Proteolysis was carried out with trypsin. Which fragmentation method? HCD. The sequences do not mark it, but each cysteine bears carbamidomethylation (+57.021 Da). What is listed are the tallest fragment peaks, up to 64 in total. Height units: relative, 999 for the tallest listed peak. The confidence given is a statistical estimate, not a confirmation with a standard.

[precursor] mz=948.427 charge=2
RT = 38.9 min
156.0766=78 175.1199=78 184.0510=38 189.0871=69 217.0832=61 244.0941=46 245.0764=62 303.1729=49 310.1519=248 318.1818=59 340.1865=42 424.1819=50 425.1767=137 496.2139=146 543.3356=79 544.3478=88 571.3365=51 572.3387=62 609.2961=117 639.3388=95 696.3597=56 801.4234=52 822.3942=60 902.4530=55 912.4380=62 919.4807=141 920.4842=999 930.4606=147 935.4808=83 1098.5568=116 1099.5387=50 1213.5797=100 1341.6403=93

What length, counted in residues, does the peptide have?
14 residues long.

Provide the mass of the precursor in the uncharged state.
By the relation M = (m/z − 1.00728) × 2, M is 1894.839 Da.

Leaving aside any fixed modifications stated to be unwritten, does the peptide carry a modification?
No modifications to list.

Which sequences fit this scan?
1. EDYFQDYLQDYLQR (99%)

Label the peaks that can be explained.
[(175.1199, "y1"), (217.0832, "a2"), (245.0764, "b2"), (303.1729, "y2"), (822.3942, "y6"), (935.4808, "y7"), (1098.5568, "y8"), (1213.5797, "y9"), (1341.6403, "y10")]

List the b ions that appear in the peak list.
b2.

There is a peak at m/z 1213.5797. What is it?
m/z: 1213.5797 | Ion: y9 | Description: the last 9 residues (DYLQDYLQR), charge 1+